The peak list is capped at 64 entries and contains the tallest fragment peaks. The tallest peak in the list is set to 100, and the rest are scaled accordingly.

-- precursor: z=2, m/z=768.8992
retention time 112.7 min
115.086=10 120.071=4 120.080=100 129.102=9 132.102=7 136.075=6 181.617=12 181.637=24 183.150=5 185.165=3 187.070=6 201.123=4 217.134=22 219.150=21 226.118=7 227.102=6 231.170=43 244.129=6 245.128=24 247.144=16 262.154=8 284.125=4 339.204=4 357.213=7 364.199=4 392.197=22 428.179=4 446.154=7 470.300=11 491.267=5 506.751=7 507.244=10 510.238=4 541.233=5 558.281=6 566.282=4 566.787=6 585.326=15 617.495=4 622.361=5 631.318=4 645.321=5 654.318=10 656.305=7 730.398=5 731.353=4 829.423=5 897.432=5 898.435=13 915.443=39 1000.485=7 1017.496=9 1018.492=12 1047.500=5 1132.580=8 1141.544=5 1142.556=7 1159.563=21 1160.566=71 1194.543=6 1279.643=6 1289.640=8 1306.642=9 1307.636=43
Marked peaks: 132.10 (y1) | 231.17 (y2) | 622.36 (y5) | 244.13 (b2) | 357.21 (b3) | 470.30 (b4) | 585.33 (b5) | 915.44 (b9) | 506.75 (b10++) | 1159.56 (b11) | 1306.64 (b12) | 226.12 (b2-H2O) | 227.10 (b2-NH3) | 339.20 (b3-H2O) | 897.43 (b9-H2O) | 1141.54 (b11-H2O) | 284.13 (internal GEP) | 392.20 (internal PFF) | 491.27 (internal PFFV) | 120.08 (immonium F) | 1142.56 (b11-H2O iso1)
Proposed sequence: DKLLDGSGEPFFVL, probability 0.99
Mods: none | Chemical formula: C72H109N15O22 | Theoretical neutral mass: 1535.7872 Da | Cleavages seen: 9 of 13 | Species: Arabidopsis thaliana

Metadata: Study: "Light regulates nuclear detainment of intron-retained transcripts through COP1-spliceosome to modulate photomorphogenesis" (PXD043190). Organism(s): Arabidopsis thaliana. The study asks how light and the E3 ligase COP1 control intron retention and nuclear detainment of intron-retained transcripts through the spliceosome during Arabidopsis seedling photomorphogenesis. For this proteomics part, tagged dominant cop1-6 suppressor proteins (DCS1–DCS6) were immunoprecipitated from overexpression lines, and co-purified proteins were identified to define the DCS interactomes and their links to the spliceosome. Experimental condition: genotype: DCS2 overexpression (YFP tag); treatment: immunoprecipitation bait DCS2 (YFP tag). Digestion: trypsin. Instrument and fragmentation method: Orbitrap Fusion, HCD.